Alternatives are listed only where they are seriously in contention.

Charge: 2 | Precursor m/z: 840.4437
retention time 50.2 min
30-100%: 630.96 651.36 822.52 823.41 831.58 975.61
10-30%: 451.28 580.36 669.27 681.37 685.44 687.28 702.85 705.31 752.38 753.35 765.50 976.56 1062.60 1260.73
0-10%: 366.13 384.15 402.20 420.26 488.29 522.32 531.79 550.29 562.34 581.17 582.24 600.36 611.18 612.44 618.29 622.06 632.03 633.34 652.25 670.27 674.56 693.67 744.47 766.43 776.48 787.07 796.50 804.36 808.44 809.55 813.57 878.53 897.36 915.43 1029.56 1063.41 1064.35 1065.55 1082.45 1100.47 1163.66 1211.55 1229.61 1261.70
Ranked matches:
  SSTGSPTSPINAEK[+304.2071] - 99%
Modified residues: a TMTpro tag on K14 | Calculated mass: 1678.8698 Da | Matched intensity: 68% | Precursor neutral mass: 1678.873 Da | Order not shown by the fragments: none
Fragment ions: 451.28: y1+ | 580.36: y2+ | 651.36: y3+ | 765.50: y4+ | 878.53: y5+ | 975.61: y6+ | 1062.60: y7+ | 531.79: y7++ | 1163.66: y8+ | 1260.73: y9+ | 630.96: y9++ | 674.56: y10++ | 702.85: y11++ | 753.35: y12++ | 420.26: b5+ | 618.29: b7+ | 705.31: b8+ | 915.43: b10+ | 1029.56: b11+ | 1100.47: b12+ | 1229.61: b13+ | 562.34: y2-H2O+ | 633.34: y3-H2O+ | 622.06: y9-H2O++ | 402.20: b5-H2O+ | 600.36: b7-H2O+ | 687.28: b8-H2O+ | 897.36: b10-H2O+ | 1082.45: b12-H2O+ | 1211.55: b13-H2O+ | 831.58: precursor-H2O++ | 581.17: y2+ M+1 | 652.25: y3+ M+1 | 766.43: y4+ M+1 | 976.56: y6+ M+1 | 1063.41: y7+ M+1 | 1261.70: y9+ M+1

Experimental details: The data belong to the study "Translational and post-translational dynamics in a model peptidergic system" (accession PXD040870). The origin of the sample is Rattus norvegicus. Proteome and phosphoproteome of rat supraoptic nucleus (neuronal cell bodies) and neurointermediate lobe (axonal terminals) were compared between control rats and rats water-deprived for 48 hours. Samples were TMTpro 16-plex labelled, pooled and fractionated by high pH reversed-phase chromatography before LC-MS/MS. Sample conditions: strain: Sprague Dawley; material: supraoptic nucleus (neuronal cell bodies); group: treatments mixed within TMT plex: control and 48 h water deprivation; fraction: 12. Digestion: trypsin. Acquired on Orbitrap Fusion Lumos with CID. Fragment m/z values are accurate only to about 0.5.